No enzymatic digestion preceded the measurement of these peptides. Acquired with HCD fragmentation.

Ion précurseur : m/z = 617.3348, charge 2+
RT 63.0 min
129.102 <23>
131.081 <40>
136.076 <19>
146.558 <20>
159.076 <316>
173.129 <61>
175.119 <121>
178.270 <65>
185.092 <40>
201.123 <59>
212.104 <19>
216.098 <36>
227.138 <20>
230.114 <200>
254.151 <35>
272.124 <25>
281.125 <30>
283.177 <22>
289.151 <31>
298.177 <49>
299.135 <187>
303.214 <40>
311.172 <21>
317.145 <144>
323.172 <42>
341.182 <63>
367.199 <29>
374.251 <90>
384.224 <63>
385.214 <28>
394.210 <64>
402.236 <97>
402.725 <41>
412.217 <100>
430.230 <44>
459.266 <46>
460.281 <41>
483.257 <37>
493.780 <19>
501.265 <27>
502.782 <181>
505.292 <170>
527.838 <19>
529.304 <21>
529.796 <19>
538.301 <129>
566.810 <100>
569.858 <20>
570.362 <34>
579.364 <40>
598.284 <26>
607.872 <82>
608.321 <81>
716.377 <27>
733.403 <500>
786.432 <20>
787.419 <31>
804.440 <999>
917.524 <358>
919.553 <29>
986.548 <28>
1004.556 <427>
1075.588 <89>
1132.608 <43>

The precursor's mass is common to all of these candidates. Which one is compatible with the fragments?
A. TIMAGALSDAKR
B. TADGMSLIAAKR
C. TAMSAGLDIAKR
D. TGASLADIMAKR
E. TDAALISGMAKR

D, sequence TGASLADIMAKR. The matched b and y ions number 5 for A, 5 for B, 5 for C, 20 for D and 6 for E.

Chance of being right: 99%
Identified fragments:
- 131.081: a2
- 159.076: b2
- 173.129: int. SL-CO
- 175.119: y1
- 201.123: int. SL
- 212.104: b3-H2O
- 216.098: int. GAS
- 230.114: b3
- 289.151: a4
- 299.135: b4-H2O
- 303.214: y2
- 317.145: b4
- 374.251: y3
- 394.210: y7-NH3^2
- 402.236: a5
- 402.725: y7^2
- 412.217: b5-H2O
- 430.230: b5
- 459.266: y8^2
- 483.257: b6-H2O
- 493.780: y9-H2O^2
- 501.265: b6
- 502.782: y9^2
- 505.292: y4
- 538.301: y10^2
- 566.810: y11^2
- 598.284: b7-H2O
- 716.377: y6-NH3
- 733.403: y6
- 786.432: y7-H2O
- 787.419: y7-NH3
- 804.440: y7
- 917.524: y8
- 986.548: y9-H2O
- 1004.556: y9
- 1075.588: y10
- 1132.608: y11